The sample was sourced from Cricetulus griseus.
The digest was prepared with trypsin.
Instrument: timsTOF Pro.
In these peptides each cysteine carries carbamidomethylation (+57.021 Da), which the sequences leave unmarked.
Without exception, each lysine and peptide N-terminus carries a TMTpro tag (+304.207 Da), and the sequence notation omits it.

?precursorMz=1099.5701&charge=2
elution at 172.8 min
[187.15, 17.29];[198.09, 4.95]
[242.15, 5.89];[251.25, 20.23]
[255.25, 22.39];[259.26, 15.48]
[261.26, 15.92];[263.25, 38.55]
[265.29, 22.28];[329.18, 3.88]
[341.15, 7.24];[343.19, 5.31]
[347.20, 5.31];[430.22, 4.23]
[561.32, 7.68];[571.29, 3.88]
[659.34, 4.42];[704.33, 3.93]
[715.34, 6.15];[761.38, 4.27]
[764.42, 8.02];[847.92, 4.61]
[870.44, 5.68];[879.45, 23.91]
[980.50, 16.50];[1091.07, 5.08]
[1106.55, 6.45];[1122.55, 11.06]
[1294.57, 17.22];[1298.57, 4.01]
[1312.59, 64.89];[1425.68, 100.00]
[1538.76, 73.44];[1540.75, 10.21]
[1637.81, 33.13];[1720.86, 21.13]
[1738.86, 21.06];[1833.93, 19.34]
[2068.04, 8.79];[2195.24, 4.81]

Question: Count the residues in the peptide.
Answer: Length: 17 residues.

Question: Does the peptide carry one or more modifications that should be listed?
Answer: Modifications to report: none.

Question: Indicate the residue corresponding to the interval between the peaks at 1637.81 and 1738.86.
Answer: That is a gap of 101.05, so it matches threonine (T) (residue mass 101.05).

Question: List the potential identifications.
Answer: VSCLDTCGDLLVTLQSL
Probability correct: 99%
Alternatives: nothing close

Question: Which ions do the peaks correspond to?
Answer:
y(5): 561.32
b(4): 764.42
b(5): 879.45
b(6): 980.50
b(9): 1312.59
b(10): 1425.68
b(11): 1538.76
b(12): 1637.81
b(13): 1738.86
y(3)-18: 329.18
b(9)-18: 1294.57
b(13)-18: 1720.86
b(14)-18: 1833.93
prec-17^2: 1091.07
int. LQ: 242.15
int. TLQ: 343.19

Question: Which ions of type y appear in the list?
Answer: y5.

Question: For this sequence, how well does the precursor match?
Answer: The deviation from the calculated m/z of 1099.5720 is -1.8 ppm.

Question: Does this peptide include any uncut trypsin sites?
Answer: Zero missed sites.